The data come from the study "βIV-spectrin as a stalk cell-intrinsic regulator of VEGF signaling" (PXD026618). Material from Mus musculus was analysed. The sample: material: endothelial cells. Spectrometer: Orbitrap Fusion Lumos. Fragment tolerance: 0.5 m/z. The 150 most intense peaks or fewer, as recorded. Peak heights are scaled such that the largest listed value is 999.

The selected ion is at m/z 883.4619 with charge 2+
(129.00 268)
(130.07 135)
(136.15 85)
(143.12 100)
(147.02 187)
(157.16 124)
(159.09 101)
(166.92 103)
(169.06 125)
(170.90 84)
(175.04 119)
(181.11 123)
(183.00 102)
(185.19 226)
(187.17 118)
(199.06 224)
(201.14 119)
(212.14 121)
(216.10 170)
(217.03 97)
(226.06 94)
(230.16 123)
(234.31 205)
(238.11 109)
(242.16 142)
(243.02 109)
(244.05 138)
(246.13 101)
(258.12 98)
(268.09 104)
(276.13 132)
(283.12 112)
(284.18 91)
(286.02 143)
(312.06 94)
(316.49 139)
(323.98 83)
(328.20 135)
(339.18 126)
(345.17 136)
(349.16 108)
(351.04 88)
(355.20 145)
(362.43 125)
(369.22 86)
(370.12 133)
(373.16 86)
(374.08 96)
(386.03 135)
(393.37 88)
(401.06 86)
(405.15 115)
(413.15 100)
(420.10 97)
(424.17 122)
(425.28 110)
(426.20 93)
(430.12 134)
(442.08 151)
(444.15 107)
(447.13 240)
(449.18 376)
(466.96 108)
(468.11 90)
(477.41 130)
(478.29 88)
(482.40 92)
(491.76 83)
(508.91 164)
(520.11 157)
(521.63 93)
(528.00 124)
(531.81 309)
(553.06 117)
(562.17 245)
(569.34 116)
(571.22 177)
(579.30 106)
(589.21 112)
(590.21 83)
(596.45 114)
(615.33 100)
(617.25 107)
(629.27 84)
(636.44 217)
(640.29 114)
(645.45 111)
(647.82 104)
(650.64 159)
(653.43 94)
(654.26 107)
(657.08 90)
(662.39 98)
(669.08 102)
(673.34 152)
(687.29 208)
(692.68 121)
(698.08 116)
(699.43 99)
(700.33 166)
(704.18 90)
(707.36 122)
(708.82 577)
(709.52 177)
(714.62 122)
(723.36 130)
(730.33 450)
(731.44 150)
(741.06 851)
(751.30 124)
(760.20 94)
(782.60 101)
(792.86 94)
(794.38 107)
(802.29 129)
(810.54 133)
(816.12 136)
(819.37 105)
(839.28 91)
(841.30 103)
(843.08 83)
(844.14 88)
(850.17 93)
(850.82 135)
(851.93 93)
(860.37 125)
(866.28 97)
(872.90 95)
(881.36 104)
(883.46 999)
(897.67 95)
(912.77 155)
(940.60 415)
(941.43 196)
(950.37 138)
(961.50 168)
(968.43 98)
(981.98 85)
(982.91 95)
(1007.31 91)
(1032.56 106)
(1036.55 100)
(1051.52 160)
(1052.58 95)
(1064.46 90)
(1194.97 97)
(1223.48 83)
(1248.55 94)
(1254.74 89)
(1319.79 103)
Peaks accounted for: y1 +K at 147.02 | y2 +S at 234.31 | y4 +SQ at 449.18 | y5 +A at 520.11 | y7 +PL at 730.33 | y9 +PL at 940.60 | y14(2+) at 741.06 | b2 +SP at 185.19 | b3 +T at 286.02 | b10 at 1036.55 | y1-18 at 129.00 | b3-18 at 268.09 | a2 at 157.16 | a3 at 258.12 | a4 at 355.20 | y7 iso1 at 731.44 | y9 iso1 at 941.43
Top hit: SPTPPAM(+15.99)QPLPLASQSK, near certain
Mods: oxidation on M7 | Formula: C77H128N20O25S | Calculated monoisotopic mass: 1764.9080 Da | Error: +0.7 ppm | Explained intensity: 20% | Bond coverage: 8 of 16 | Neutral mass: 1764.909 Da